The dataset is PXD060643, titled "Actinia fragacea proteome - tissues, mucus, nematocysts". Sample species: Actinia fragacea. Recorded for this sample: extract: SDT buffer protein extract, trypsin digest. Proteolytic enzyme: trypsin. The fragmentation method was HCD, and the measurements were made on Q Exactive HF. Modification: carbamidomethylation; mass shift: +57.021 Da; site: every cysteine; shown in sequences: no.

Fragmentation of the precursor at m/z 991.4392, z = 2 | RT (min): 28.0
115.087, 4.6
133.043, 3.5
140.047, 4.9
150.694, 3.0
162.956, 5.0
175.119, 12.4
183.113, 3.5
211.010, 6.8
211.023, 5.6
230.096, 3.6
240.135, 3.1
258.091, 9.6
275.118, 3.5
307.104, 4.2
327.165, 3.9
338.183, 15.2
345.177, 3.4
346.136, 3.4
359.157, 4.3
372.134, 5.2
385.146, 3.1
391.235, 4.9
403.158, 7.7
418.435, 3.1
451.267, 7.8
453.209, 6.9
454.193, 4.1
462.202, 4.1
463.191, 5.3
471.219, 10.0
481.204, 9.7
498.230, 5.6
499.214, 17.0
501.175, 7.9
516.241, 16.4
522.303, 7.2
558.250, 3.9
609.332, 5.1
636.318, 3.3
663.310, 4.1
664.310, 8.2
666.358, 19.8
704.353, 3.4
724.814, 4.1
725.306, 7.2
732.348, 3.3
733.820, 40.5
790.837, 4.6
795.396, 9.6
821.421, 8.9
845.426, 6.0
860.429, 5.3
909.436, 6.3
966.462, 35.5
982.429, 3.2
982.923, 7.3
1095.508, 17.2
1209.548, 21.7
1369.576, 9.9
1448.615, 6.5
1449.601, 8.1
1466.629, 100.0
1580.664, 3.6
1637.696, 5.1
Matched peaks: 175.119 y1 +R, 338.183 y2 +Y, 451.267 y3 +I, 522.303 y4 +A, 609.332 y5 +S, 666.358 y6 +G, 795.396 y7 +E, 909.436 y8 +N, 966.462 y9 +G, 1095.508 y10 +E, 1209.548 y11 +N, 1369.576 y12 +C, 1466.629 y13 +P, 733.820 y13²⁺, 1580.664 y14 +N, 790.837 y14²⁺, 1637.696 y15 +G, 345.177 b4, 516.241 b6 +GN, 1448.615 y13-H2O, 1449.601 y13-NH3, 724.814 y13-H2O²⁺, 725.306 y13-NH3²⁺, 240.135 b3-H2O, 327.165 b4-H2O, 498.230 b6-H2O, 499.214 b6-NH3, 982.429 prec-H2O²⁺, 982.923 prec-NH3²⁺, 230.096 int(PC-CO), 258.091 int(PC), 346.136 int(SSGN), 372.134 int(NPC), 501.175 int(PCNE), 133.043 C(cam) immonium
Proposed sequence: IGSSGNPCNEGNEGSAIYR (firm)
Modifications: only the fixed ones | Elemental formula: C79H124N26O32S | Calculated mass: 1980.8596 Da | Precursor error: +2.2 ppm | Share of listed intensity explained: 74% | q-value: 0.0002 | Neutral mass: 1980.864 Da